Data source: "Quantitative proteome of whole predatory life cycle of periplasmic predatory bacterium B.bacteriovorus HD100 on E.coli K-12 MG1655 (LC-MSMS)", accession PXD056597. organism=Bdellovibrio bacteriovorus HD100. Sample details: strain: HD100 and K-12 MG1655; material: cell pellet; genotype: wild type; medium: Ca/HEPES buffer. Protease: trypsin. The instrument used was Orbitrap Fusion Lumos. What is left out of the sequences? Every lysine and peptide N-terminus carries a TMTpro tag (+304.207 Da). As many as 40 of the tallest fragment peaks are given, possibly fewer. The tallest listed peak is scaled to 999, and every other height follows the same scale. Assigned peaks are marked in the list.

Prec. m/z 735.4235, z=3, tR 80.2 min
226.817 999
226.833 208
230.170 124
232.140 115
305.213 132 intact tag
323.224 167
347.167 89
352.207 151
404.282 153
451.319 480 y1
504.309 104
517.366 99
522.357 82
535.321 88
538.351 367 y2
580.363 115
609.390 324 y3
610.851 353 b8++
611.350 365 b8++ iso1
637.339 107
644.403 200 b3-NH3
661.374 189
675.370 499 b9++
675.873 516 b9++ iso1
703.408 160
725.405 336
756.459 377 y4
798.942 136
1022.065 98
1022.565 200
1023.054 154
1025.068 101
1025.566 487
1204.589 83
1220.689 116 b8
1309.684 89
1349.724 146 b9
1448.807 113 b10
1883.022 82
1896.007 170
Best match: SRIPVTFDEVFASK (prob. 90%)
Modified residues: only the fixed ones | Molecular formula: C89[13C]14H164N20[15N]4O28 | Bond coverage: 6 of 13 | Protein: PAS domain-containing protein (Bd3679, Q6MH77) | Residues: 282-295 | Order taken from the database: S1-D8